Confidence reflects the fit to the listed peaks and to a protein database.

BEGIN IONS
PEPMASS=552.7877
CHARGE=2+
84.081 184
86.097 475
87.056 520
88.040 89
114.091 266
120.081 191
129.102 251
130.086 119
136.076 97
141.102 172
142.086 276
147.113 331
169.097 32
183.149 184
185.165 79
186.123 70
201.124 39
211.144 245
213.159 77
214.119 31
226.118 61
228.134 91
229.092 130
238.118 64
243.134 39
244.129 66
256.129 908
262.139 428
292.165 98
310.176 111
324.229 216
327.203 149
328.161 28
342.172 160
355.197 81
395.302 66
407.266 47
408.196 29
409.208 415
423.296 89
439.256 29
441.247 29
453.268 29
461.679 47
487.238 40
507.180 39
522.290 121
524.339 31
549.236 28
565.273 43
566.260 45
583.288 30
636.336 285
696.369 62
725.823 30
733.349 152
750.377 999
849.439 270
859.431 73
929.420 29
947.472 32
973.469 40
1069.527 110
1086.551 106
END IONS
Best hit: [Formyl]-LNVNNLFDK
Reliability: 85%
Modifications: formylation on the N-terminus
Monoisotopic mass: 1103.5611 Da
Share of listed intensity explained: 74%
Bond coverage: 8 of 8
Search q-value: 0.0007
Measured neutral mass: 1103.561 Da
Order not shown by the fragments: none
Fragment annotation:
imm K-NH3: 84.08
imm L/I: 86.10
imm N: 87.06
imm D: 88.04
a1: 114.09
imm F: 120.08
y1-H2O: 129.10
y1-NH3: 130.09
b1: 142.09
y1: 147.11
int. NV-CO: 186.12
int. NV: 214.12
a2: 228.13
int. NN: 229.09
b2-H2O: 238.12
y2-H2O: 244.13
b2: 256.13
y2: 262.14
a3: 327.20
int. NVN: 328.16
b3: 355.20
y3: 409.21
int. VNNL: 441.25
y4: 522.29
b5-H2O: 565.27
b5-NH3: 566.26
b5: 583.29
y5: 636.34
b6: 696.37
y6-NH3: 733.35
y6: 750.38
y7: 849.44

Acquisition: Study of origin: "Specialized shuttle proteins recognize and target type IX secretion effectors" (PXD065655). Source organism: Flavobacterium johnsoniae. Sample details: strain: CJ1827 (streptomycin-resistant derivative of ATCC 17061); material: cell lysate; medium: Casitone Yeast Extract (CYE); extract: anti-GFP co-immunoprecipitation after DSSO cross-linking. Proteolysis: trypsin. What were the spectra measured on? Q Exactive Plus. Multiply charged fragments may be listed at their singly charged m/z, since the data were charge-deconvoluted.